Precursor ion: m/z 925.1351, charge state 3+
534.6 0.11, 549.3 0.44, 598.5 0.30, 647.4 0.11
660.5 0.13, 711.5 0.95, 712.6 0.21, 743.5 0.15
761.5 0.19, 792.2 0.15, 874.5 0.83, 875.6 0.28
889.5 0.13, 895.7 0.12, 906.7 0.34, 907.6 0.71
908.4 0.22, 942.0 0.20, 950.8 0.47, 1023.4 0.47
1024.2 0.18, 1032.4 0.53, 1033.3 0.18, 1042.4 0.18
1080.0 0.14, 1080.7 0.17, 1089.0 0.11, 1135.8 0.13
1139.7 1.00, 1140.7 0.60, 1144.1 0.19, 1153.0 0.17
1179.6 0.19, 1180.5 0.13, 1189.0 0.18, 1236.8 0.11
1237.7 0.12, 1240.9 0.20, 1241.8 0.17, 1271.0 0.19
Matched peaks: y4 534.6 | y5 647.4 | y7 895.7 | y8 1042.4 | y9 1139.7 | y10 1240.9 | y17^2+ 950.8 | y18^2+ 1032.4 | y19^2+ 1089.0 | y20^2+ 1153.0 | b5 598.5 | b6 711.5 | b7 874.5 | b22^2+ 1271.0 | b6 isotope 712.6 | b7 isotope 875.6 | y9 isotope 1140.7 | y10 isotope 1241.8
Suggested sequence: [Carbamidomethyl]-DLLAQLYPSFAEGATPFFTLNWSK - 30%; else D[Carbamidomethyl]LLAQLYPSFAEGATPFFTLNWSK - 5%
Same sequence; the site is what is uncertain.
Measured neutral mass: 2772.383 Da

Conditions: Organism of origin: Populus tremula x Populus alba. Experimental condition: strain: INRA 717-1B4; material: leaf; extract: chitin bead affinity pull-down, SDS-PAGE gel slice in-gel tryptic digest. Proteolytic enzyme: trypsin. MS used: LTQ Orbitrap Velos. Fragment m/z values are accurate only to about 0.5.